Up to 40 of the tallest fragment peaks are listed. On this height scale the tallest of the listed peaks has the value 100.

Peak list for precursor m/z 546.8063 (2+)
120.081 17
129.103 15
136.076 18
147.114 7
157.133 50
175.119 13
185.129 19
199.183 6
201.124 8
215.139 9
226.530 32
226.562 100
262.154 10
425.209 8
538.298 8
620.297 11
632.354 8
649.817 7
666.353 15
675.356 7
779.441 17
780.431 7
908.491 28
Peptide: AIELQLYSR (confidence 0.99)
Modified residues: none | Explained intensity: 44% | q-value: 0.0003 | Stretches of unproven order: A1-I2
Explained peaks:
175.119 → y1 +R
262.154 → y2 +S
425.209 → y3 +Y
538.298 → y4 +L
666.353 → y5 +Q
779.441 → y6 +L
908.491 → y7 +E
185.129 → b2 +AI
157.133 → a2
136.076 → imm Y

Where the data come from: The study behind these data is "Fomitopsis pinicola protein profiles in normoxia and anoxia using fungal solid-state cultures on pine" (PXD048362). The biological source of the sample is Fomitopsis pinicola. Proteolysis was carried out with trypsin. The instrument was Orbitrap Exploris 480.